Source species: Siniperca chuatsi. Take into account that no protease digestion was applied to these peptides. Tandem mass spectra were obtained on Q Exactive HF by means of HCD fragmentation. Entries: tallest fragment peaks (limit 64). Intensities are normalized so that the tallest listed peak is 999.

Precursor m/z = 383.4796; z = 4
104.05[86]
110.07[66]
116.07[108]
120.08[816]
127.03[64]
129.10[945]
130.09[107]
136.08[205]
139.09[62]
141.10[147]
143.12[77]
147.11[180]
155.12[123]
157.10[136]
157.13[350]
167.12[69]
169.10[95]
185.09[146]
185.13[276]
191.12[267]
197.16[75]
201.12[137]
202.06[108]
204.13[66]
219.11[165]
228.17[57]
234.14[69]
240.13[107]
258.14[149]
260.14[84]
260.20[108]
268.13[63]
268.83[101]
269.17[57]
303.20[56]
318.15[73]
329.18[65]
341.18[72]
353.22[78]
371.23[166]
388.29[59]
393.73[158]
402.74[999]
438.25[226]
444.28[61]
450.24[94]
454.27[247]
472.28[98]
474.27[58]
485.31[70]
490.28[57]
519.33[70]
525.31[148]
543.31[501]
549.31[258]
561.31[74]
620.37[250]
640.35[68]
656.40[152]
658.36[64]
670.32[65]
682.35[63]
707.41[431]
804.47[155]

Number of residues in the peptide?
14 residues.

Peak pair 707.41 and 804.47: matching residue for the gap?
Observed 97.06, residue mass 97.05, matched to proline (P).

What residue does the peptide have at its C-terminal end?
Lysine [K].

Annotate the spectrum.
147.11 (y1 +K) | 260.20 (y2 +I) | 388.29 (y3 +K) | 519.33 (y4 +M) | 707.41 (y6 +ST) | 804.47 (y7 +P) | 402.74 (y7++) | 268.83 (y7+++) | 438.25 (y8++ +A) | 258.14 (b2 +KE) | 371.23 (b3 +I) | 543.31 (b5 +TA) | 656.40 (b6 +L) | 129.10 (y1-H2O) | 130.09 (y1-NH3) | 393.73 (y7-H2O++) | 240.13 (b2-H2O) | 353.22 (b3-H2O) | 454.27 (b4-H2O) | 525.31 (b5-H2O) | 141.10 (internal-AP-CO) | 157.10 (internal-PS-CO) | 157.13 (internal-AL-CO) | 169.10 (internal-AP) | 185.09 (internal-PS) | 185.13 (internal-AL) | 260.14 (internal-MK) | 474.27 (internal-TMKI) | 104.05 (immonium M)

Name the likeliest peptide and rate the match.
1. KEITALAPSTMKIK, confident

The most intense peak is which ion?
The ion at m/z 402.74 is y7++, corresponding to the last 7 residues (PSTMKIK), charge 2+.